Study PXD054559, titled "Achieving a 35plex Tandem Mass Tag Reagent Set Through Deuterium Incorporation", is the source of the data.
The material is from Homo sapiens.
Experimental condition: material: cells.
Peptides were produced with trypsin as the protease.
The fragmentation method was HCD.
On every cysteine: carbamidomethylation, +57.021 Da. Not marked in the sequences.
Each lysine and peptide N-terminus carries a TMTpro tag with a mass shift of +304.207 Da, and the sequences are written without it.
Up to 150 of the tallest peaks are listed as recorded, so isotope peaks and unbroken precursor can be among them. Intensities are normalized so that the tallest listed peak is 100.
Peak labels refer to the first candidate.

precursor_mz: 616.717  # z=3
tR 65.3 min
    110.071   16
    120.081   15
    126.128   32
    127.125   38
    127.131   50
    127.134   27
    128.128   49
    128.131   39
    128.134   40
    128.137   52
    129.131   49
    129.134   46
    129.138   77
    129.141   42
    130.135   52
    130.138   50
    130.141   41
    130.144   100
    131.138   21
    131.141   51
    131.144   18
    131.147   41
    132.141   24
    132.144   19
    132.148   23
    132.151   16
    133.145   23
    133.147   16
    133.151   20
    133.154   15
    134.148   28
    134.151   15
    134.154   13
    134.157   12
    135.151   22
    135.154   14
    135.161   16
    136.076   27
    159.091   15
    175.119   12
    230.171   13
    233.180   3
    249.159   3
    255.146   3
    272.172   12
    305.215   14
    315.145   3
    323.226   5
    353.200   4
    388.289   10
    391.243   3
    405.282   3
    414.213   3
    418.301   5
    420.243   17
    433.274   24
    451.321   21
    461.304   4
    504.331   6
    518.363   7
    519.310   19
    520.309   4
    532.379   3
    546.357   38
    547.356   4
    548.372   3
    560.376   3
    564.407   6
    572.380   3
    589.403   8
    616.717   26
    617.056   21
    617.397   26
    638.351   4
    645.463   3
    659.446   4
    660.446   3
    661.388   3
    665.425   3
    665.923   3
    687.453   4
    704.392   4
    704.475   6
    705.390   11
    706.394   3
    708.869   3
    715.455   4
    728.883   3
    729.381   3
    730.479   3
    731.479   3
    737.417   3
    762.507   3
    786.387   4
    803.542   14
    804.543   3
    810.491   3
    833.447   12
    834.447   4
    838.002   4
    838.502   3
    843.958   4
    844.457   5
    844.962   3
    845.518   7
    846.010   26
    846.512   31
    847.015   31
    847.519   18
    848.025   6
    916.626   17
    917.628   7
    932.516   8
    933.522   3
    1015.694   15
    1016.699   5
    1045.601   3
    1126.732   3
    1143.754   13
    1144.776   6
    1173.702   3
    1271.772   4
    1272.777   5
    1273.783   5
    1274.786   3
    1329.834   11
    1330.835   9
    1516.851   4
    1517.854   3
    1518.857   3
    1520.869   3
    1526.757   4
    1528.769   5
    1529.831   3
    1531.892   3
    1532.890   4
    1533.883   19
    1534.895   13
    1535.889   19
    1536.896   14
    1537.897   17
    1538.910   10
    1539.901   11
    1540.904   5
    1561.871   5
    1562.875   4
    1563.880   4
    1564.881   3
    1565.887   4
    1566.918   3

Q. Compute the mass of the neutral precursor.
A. (m/z − 1.00728) × 3 = 1847.129 Da.

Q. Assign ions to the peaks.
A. 175.12 (y1 +R) | 272.17 (y2 +P) | 704.48 (y3 +K) | 803.54 (y4 +V) | 916.63 (y5 +I) | 1015.69 (y6 +V) | 1143.75 (y7 +Q) | 572.38 (y7++) | 1329.83 (y8 +W) | 665.43 (y8++) | 420.24 (b1 +D) | 519.31 (b2 +V) | 705.39 (b3 +W) | 833.45 (b4 +Q) | 932.52 (b5 +V) | 1045.60 (b6 +I) | 255.15 (y2-NH3) | 687.45 (y3-NH3) | 1126.73 (y7-NH3) | 616.72 (p+++) | 414.21 (internal VWQ) | 645.46 (internal IVK) | 159.09 (imm W) | 305.22 (whole tag) | 126.13 (reporter) | 127.13 (reporter) | 127.13 (reporter) | 127.13 (reporter) | 128.13 (reporter) | 128.13 (reporter) | 128.13 (reporter) | 128.14 (reporter) | 129.13 (reporter) | 129.13 (reporter) | 129.14 (reporter) | 129.14 (reporter) | 130.14 (reporter) | 130.14 (reporter) | 130.14 (reporter) | 130.14 (reporter) | 131.14 (reporter) | 131.14 (reporter) | 131.14 (reporter) | 131.15 (reporter) | 132.14 (reporter) | 132.14 (reporter) | 132.15 (reporter) | 132.15 (reporter) | 133.15 (reporter) | 133.15 (reporter) | 133.15 (reporter) | 133.15 (reporter) | 134.15 (reporter) | 134.15 (reporter) | 134.15 (reporter) | 134.16 (reporter) | 135.15 (reporter) | 135.15 (reporter) | 135.16 (reporter) | 520.31 (b2 M+1) | 617.06 (p+++ M+1) | 665.92 (y8++ M+1) | 706.39 (b3 M+1) | 804.54 (y4 M+1) | 834.45 (b4 M+1) | 917.63 (y5 M+1) | 933.52 (b5 M+1) | 1016.70 (y6 M+1) | 1330.84 (y8 M+1)

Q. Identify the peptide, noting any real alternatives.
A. DVWQVIVKPR 99%